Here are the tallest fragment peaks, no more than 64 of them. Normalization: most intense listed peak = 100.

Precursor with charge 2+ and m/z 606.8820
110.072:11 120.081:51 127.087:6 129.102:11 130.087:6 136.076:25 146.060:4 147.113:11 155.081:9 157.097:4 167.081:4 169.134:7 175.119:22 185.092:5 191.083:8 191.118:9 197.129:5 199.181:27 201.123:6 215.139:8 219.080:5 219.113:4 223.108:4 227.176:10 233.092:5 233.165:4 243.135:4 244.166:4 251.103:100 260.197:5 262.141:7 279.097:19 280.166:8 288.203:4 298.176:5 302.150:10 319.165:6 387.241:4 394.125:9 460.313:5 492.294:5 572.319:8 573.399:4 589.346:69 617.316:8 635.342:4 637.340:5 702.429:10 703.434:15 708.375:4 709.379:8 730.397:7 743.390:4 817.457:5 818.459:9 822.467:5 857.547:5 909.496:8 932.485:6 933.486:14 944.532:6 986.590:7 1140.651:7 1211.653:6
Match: ILENGILTVLK
Est. probability: 90%
Also possible: none
Mods: none
Monoisotopic mass: 1211.7489 Da
Precursor error: +0.4 ppm
Cleavages seen: 6 of 10
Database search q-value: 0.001
Precursor neutral mass: 1211.749 Da
Peaks accounted for:
147.113 → y1
260.197 → y2
460.313 → y4
573.399 → y5
857.547 → y8
986.590 → y9
227.176 → b2
129.102 → y1-H2O
130.087 → y1-NH3
199.181 → a2

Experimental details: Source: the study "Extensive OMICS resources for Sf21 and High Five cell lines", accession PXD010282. Organisms in this study: Spodoptera frugiperda and Trichoplusia ni. The sample: strain: Sf21; material: cells; extract: tryptic peptides, high pH reversed-phase prefractionated; method: MaxQuant Andromeda peak list, HCD FTMS. For digestion, trypsin was used. Charge deconvolution was applied to those fragments whose charge was readable.